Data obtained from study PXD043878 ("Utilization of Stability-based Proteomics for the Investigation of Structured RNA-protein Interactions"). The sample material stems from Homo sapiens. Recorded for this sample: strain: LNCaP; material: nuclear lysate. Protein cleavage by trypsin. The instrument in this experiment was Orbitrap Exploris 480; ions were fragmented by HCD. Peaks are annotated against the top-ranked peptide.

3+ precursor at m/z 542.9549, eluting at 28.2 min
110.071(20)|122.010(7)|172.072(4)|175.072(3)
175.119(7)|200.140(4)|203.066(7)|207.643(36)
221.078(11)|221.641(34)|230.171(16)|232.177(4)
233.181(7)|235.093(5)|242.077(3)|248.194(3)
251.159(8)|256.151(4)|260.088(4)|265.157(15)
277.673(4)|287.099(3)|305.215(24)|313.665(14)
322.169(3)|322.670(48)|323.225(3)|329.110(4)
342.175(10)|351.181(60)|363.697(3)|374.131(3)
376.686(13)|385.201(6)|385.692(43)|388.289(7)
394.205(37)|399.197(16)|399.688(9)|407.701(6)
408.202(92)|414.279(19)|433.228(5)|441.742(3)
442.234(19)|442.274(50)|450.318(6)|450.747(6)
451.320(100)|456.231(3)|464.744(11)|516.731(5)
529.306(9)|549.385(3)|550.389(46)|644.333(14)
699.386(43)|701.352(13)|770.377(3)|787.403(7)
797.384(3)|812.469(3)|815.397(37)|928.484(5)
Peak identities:
m/z 451.320: y1
m/z 550.389: y2
m/z 699.386: y3
m/z 812.469: y4
m/z 442.274: b1
m/z 221.641: b1 2+
m/z 529.306: b2
m/z 265.157: b2 2+
m/z 644.333: b3
m/z 322.670: b3 2+
m/z 701.352: b4
m/z 351.181: b4 2+
m/z 815.397: b5
m/z 408.202: b5 2+
m/z 928.484: b6
m/z 464.744: b6 2+
m/z 256.151: b2-H2O 2+
m/z 313.665: b3-H2O 2+
m/z 342.175: b4-H2O 2+
m/z 797.384: b5-H2O
m/z 399.197: b5-H2O 2+
m/z 399.688: b5-NH3 2+
m/z 456.231: b6-NH3 2+
m/z 414.279: a1
m/z 787.403: a5
m/z 172.072: internal GN
m/z 175.072: internal SD-CO
m/z 203.066: internal SD
m/z 242.077: internal SDG-H2O
m/z 260.088: internal SDG
m/z 287.099: internal DGN
m/z 374.131: internal SDGN
m/z 110.071: immonium H
m/z 305.215: tag ion
Possible sequences: {"[TMTpro]-HSDGNLC[Methylthio]VK[TMTpro]": "99%"}
Modifications: a TMTpro tag on the N-terminus, methylthio (MMTS) blocking on C7 and a TMTpro tag on K9
Chemical formula: C56[13C]14H117N15[15N]4O20S2
Precursor error: -5.3 ppm
Matched intensity: 72%
Cleavages seen: 8 of 8
Stretches of unproven order: none